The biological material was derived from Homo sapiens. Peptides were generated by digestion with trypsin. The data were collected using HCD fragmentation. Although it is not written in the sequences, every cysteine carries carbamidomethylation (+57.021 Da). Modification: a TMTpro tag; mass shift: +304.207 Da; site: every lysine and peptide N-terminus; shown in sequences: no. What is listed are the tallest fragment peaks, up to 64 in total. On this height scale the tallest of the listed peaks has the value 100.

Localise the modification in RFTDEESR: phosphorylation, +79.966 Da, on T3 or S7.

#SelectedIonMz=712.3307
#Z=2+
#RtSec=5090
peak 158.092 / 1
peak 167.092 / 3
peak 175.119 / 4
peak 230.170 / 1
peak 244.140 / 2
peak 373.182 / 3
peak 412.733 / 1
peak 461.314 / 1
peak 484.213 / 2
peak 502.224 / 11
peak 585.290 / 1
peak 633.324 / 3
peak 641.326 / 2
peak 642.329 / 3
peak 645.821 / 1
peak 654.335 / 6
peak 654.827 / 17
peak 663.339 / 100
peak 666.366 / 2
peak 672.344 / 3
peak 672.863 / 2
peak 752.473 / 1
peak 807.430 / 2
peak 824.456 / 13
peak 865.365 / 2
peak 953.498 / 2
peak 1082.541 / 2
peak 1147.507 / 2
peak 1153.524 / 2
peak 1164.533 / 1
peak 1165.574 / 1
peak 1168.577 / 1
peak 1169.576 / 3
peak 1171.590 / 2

The observation of b4 at 824.456, b5 at 953.498 and b6 at 1082.541 is consistent with S7 and inconsistent with T3. With the modification at S7, the peptide reads RFTDEES[Phospho]R.

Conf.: firm
Matched peaks: 175.119: y1 | 461.314: b1 | 824.456: b4 | 412.733: b4(2+) | 953.498: b5 | 1082.541: b6 | 158.092: y1-17 | 244.140: y2-98 | 373.182: y3-98 | 502.224: y4-98 | 865.365: y7-98 | 807.430: b4-17 | 663.339: precursor-98(2+)